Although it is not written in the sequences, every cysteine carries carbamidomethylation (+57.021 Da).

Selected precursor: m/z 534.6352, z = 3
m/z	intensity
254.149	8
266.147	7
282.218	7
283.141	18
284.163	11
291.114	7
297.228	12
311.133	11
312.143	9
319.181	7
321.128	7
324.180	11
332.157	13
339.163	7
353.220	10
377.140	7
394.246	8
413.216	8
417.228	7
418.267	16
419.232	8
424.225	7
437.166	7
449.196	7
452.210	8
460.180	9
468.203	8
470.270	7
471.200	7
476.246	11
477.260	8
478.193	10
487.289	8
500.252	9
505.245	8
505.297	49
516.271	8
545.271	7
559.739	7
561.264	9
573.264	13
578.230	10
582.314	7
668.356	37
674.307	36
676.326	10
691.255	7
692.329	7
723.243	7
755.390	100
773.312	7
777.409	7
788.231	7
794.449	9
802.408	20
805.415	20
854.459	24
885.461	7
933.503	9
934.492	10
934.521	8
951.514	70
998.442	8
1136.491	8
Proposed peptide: LFYVKPVSYSGTLK, probability 99%
Chemical formula: C78H120N16O20
Precursor mass error: -1.7 ppm
Bonds covered: 7 of 13
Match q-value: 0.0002
Neutral mass: 1600.884 Da
Stretches of unproven order: L1-Y3, V4-K5, G11-K14
Peak annotations: 755.390 [y7] | 951.514 [y9] | 505.297 [y5] | 668.356 [y6] | 854.459 [y8] | 418.267 [y4] | 934.492 [y9-NH3] | 933.503 [y9-H2O] | 487.289 [y5-H2O] | 934.521 [b8] | 424.225 [b3]

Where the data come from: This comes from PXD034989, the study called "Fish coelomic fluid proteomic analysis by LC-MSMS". Protein cleavage by trypsin. Data acquired on timsTOF Pro.